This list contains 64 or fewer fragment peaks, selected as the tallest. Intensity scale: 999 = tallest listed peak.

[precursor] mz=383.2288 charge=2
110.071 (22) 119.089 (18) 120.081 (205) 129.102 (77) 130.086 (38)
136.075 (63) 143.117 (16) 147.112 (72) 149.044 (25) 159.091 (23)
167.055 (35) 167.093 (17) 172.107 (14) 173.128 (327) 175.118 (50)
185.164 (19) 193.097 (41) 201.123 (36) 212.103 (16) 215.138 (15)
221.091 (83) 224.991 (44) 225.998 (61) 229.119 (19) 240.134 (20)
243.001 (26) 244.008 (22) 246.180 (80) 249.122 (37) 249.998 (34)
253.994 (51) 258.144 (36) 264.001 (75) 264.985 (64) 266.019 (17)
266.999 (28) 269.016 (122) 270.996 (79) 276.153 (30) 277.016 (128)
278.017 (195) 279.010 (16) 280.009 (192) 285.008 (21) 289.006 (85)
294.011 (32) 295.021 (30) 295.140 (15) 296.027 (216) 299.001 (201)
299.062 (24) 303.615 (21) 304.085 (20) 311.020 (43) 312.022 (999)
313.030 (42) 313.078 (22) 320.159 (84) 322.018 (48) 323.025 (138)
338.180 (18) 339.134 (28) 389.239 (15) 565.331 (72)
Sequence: SLGYVVK
Chance of being right: 80%
Other possibilities: n/a
Observed mass: 764.443 Da
Labelled peaks: 173.128 a2; 246.180 y2; 129.102 y1-H2O; 147.112 y1; 565.331 y5; 136.075 Y immonium; 130.086 y1-NH3; 201.123 b2; 258.144 b3; 240.134 b3-H2O

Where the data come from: Organism of origin: Arabidopsis thaliana. Sample details: genotype: PRR9:PRR9-GFP transgenic; material: seedlings; treatment: blue light 40 µmol m-2 s-1; time: 5 h blue light from ZT0 (ZT5); medium: MS medium with 3% sucrose; extract: GFP-Trap immunoprecipitation of PRR9-GFP, on-bead trypsin digest. The protease here was trypsin. Tandem mass spectra were obtained on Orbitrap Fusion Lumos by means of HCD fragmentation.